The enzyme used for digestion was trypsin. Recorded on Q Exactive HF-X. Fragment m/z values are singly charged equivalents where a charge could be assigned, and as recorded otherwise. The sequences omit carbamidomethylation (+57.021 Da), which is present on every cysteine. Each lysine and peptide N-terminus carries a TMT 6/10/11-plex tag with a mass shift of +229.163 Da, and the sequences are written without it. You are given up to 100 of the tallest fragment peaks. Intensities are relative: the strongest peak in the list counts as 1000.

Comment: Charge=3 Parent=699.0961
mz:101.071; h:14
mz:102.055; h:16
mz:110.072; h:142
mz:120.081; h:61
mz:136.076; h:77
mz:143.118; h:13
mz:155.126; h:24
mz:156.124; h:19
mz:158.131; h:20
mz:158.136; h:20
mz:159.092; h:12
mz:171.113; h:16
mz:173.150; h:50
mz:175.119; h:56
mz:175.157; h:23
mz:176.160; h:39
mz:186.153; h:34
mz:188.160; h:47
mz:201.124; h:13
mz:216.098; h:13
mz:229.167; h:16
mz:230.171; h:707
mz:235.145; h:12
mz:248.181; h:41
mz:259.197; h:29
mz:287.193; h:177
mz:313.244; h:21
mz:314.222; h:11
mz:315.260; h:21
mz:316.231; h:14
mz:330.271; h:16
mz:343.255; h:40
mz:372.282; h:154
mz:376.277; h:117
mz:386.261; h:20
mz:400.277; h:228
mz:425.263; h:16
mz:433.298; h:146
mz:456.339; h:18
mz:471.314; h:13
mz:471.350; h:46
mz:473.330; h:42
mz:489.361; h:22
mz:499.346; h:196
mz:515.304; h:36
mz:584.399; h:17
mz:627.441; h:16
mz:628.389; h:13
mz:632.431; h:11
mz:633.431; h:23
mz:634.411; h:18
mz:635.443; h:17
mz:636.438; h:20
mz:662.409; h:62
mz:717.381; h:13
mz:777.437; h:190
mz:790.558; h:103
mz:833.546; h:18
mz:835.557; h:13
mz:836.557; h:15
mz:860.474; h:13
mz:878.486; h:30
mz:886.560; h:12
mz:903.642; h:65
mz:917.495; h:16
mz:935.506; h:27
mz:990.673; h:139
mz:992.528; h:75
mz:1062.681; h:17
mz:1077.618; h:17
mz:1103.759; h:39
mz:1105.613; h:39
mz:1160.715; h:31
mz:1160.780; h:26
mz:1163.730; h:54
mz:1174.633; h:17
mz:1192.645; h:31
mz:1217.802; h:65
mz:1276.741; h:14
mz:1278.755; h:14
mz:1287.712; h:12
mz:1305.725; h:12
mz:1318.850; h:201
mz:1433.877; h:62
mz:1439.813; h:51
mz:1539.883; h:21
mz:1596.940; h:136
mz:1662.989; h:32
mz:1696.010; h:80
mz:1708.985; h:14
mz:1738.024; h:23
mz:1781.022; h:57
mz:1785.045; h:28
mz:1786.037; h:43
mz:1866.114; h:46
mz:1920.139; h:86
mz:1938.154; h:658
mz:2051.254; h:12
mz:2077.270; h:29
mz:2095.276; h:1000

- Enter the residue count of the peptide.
  14 residues in total.

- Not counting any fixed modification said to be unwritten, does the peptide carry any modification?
  No modification to report.

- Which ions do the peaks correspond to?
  {"y1 +K": 376.277, "y2 +G": 433.298, "y3 +K": 790.558, "y4 +I": 903.642, "y5 +S": 990.673, "y6 +L": 1103.759, "y7 +G": 1160.780, "y8 +G": 1217.802, "y9 +T": 1318.850, "y10 +D": 1433.877, "y11 +Y": 1596.940, "y12 +V": 1696.010, "b1 +G": 287.193, "b2 +I": 400.277, "b3 +V": 499.346, "b4 +Y": 662.409, "b5 +D": 777.437, "b6 +T": 878.486, "b7 +G": 935.506, "b8 +G": 992.528, "b9 +L": 1105.613, "b10 +S": 1192.645, "b11 +I": 1305.725, "b12 +K": 1662.989, "b6-H2O": 860.474, "b7-H2O": 917.495, "b10-H2O": 1174.633, "b11-H2O": 1287.712, "a1": 259.197, "a2": 372.282, "a3": 471.350, "a4": 634.411, "a9": 1077.618, "parent": 2095.276, "internal TGG": 216.098, "Y immonium": 136.076, "cleaved tag": 230.171}

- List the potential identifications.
  GIVYDTGGLSIKGK
How sure: 0.99
Not ruled out: none in contention

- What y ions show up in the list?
  y1, y2, y3, y4, y5, y6, y7, y8, y9, y10, y11 and y12.

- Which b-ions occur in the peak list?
  b1, b2, b3, b4, b5, b6, b7, b8, b9, b10, b11 and b12.